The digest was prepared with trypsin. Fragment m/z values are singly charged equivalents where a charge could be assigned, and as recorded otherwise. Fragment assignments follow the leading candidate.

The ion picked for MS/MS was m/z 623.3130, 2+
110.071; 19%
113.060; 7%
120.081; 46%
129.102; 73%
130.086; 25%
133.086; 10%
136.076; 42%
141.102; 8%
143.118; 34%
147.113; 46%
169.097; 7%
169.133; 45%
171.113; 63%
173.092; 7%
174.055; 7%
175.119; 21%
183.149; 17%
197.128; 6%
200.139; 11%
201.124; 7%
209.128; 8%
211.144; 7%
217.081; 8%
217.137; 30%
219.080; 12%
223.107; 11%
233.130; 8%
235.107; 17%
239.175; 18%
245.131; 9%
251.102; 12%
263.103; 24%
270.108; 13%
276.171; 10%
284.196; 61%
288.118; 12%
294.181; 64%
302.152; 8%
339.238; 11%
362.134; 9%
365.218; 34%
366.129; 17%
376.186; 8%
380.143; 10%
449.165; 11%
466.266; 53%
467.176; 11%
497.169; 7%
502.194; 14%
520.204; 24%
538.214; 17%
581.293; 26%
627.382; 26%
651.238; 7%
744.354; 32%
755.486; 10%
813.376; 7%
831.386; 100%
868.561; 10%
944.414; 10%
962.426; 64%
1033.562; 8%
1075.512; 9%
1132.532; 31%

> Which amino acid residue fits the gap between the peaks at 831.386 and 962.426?
The gap comes to 131.040. The residue that fits is methionine (M), residue mass 131.040.

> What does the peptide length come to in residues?
11 residues.

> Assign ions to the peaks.
mz,ion
147.113,y1
294.181,y2
365.218,y3
466.266,y4
581.293,y5
744.354,y6
831.386,y7
962.426,y8
1075.512,y9
1132.532,y10
171.113,b2
284.196,b3
129.102,y1-18
130.086,y1-17
276.171,y2-18
813.376,y7-18
944.414,y8-18
143.118,a2
173.092,internal-TA
217.081,internal-DT
217.137,internal-LM-28
219.080,internal-MS
223.107,internal-SY-28
245.131,internal-LM
251.102,internal-SY
270.108,internal-DTA-18
288.118,internal-DTA
302.152,internal-GLM
362.134,internal-YDT-18
366.129,internal-SYD
380.143,internal-YDT
467.176,internal-SYDT
497.169,internal-MSYD
120.081,imm. F
136.076,imm. Y

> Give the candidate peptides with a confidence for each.
LGLMSYDTAFK
Certainty: confident

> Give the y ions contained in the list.
y1, y2, y3, y4, y5, y6, y7, y8, y9 and y10.